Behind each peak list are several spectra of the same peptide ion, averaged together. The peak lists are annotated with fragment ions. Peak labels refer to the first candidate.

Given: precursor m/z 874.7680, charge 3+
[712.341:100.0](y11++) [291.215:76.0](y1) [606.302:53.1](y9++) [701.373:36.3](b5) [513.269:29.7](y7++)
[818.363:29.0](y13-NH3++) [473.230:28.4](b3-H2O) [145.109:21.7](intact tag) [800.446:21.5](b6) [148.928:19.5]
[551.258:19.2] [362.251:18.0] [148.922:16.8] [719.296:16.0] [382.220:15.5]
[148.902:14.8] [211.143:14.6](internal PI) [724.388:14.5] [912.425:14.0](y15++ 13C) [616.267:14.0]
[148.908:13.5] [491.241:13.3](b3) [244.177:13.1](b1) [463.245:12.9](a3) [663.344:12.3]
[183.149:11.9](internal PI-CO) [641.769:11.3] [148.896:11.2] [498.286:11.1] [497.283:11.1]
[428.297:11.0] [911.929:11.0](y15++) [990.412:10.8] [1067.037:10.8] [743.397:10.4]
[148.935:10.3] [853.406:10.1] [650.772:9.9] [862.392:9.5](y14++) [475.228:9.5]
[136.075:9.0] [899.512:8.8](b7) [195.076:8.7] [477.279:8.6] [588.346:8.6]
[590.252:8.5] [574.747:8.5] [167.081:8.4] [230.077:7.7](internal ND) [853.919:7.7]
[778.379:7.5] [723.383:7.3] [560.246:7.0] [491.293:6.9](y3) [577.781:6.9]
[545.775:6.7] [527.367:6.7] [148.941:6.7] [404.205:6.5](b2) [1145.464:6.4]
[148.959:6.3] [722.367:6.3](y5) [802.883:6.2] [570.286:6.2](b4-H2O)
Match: (itraq4)-VC(cam)SPIVVANDPDADRFAC(cam)AEK(itraq4)
Confidence: confident
Mods: an iTRAQ 4-plex tag on the N-terminus, carbamidomethylation on C2, carbamidomethylation on C18 and an iTRAQ 4-plex tag on K21
Calculated monoisotopic mass: 2621.2821 Da
Matched intensity: 55%
Cleavages seen: 12 of 20

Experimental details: The biological material was derived from Plasmodium falciparum. Peptides were fragmented with HCD.